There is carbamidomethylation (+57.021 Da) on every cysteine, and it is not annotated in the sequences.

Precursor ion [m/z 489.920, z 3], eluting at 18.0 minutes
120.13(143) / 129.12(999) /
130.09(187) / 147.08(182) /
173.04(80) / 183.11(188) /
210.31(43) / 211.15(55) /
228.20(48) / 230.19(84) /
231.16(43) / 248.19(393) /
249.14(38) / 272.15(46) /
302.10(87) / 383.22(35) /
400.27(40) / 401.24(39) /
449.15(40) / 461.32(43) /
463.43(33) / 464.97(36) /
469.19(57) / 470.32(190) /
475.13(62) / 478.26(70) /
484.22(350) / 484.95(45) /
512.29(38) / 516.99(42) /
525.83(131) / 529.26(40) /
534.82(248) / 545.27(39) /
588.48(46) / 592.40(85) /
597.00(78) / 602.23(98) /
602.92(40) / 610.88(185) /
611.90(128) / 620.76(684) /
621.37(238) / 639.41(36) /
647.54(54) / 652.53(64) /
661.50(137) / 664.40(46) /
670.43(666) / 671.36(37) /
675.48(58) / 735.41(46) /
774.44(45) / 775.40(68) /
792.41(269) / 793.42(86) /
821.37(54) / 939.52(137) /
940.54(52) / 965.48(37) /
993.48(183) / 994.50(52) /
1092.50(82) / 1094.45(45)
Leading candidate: KVGDEFGTRTETK
Reliability: secure
Runners-up: n/a
Modifications: none
Elemental formula: C62H102N18O23
Theoretical neutral mass: 1466.7365 Da
Bonds covered: 10 of 12
From protein: Aspartyl/glutamyl-tRNA(Asn/Gln) amidotransferase subunit B (gatB, A0ABU5LRN3)
Labelled peaks: y1-H2O (129.12), y11(2+) (620.76), y12(2+) (670.43), y2 (248.19), precursor-H2O(3+) (484.22), y7 (792.41), y9(2+) (534.82), y8(2+) (470.32), b11(2+) (610.88), y1 (147.08), imm(F) (120.13), y8 (939.52), b12(2+) or y12-H2O(2+) (661.50), y9-H2O(2+) (525.83), b11-H2O(2+) or b11-NH3(2+) (602.23), y7 iso1 (793.42), y10(2+) (592.40), y2-H2O (230.19), y4 (478.26), b2-NH3 (211.15), y8 iso1 (940.54), b2 (228.20), y6 (735.41), y7-H2O (774.44), b4 (400.27), b5 (529.26), b5-NH3 (512.29), b4-NH3 (383.22)

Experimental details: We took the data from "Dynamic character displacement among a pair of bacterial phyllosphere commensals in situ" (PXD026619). The study's record names Rhizobium sp. Leaf68 and Sphingomonas sp. Leaf257. Proteins were digested with trypsin. How were the spectra acquired? On Orbitrap Fusion, using HCD. MS2 resolution: low (0.5 m/z tolerance).